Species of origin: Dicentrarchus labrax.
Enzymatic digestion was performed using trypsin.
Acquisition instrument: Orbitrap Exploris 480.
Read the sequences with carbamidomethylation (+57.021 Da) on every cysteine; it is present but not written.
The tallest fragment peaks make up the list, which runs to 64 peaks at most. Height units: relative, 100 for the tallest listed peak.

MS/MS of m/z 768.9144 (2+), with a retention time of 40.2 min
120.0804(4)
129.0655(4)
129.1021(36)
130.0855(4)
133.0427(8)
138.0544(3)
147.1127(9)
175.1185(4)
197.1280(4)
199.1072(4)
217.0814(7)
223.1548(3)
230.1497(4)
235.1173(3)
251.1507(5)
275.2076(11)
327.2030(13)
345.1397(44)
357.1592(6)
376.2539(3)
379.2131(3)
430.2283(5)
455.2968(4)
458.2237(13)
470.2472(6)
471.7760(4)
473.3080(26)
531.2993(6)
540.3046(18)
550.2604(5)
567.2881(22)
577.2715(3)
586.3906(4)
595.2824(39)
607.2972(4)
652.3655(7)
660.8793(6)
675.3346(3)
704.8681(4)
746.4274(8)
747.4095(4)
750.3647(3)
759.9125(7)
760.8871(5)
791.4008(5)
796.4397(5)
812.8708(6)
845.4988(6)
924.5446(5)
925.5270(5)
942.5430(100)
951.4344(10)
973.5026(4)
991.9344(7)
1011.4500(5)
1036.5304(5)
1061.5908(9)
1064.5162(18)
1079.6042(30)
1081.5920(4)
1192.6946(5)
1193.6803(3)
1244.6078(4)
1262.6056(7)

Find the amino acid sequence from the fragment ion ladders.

Precursor m/z 768.9144 at 2+ works out to 1535.814 Da neutral mass.

y ladder (C-terminus first), start = water + proton (19.018):
y1 147.1127: +128.0949 = K
y2 275.2076: +128.0949 = K
y3 376.2539: +101.0463 = T
y4 473.3080: +97.0541 = P
y5 586.3906: +113.0826 = L/I
y6 746.4274: +160.0368 = C(+57.02)
y7 845.4988: +99.0714 = V
y8 942.5430: +97.0442 = P
y9 1079.6042: +137.0612 = H
y10 1192.6946: +113.0904 = L/I
From: last y ion; to: whole peptide (MH+); difference: 344.13 = an unassigned stretch

b ions: N-terminus first, starting mass one proton (1.007):
b2 217.0814: +216.0741 = possibly D + T, or E + S (order not shown)
b3 345.1397: +128.0583 = Q
b4 458.2237: +113.0840 = L/I
b5 595.2824: +137.0587 = H
b7 791.4008: +196.1184 = possibly P + V (order not shown)
b8 951.4344: +160.0336 = C(+57.02)
b9 1064.5162: +113.0818 = L/I
b11 1262.6056: +198.0894 = possibly P + T (order not shown)
The gap from the last b ion to the whole peptide (MH+, less water) is 256.21, which corresponds to possibly K + K

Partial sequence: <216.0741>QLHPVCLPTKK. I and L are not distinguished.

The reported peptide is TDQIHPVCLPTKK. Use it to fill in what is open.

The gap of 216.0741 is TD, calculated 216.075.
Whole peptide: calculated 1535.813 Da, measured 1535.814.

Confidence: 99%
Ions assigned: 942.5430 (y8), 345.1397 (b3), 595.2824 (b5), 129.1021 (y1-H2O), 1079.6042 (y9), 473.3080 (y4), 567.2881 (a5), 1064.5162 (b9), 540.3046 (y9^2+), 458.2237 (b4), 327.2030 (internal PTK), 275.2076 (y2), 951.4344 (b8), 147.1127 (y1), 1061.5908 (y9-H2O), 746.4274 (y6), 133.0427 (C(cam) immonium), 217.0814 (b2), 1262.6056 (b11), 759.9125 (precursor-H2O^2+), 652.3655 (y11-NH3^2+), 845.4988 (y7), 357.1592 (internal PVC), 531.2993 (y9-H2O^2+), 660.8793 (y11^2+), 430.2283 (a4), 791.4008 (b7), 925.5270 (y8-NH3), 1192.6946 (y10), 1036.5304 (a9), 251.1507 (internal IH), 1244.6078 (b11-H2O), 471.7760 (y8^2+), 230.1497 (internal TK), 455.2968 (y4-H2O), 197.1280 (internal PV), 199.1072 (internal PT), 586.3906 (y5), 130.0855 (y1-NH3), 376.2539 (y3), 223.1548 (internal IH-CO), 577.2715 (b5-H2O), 235.1173 (internal HP)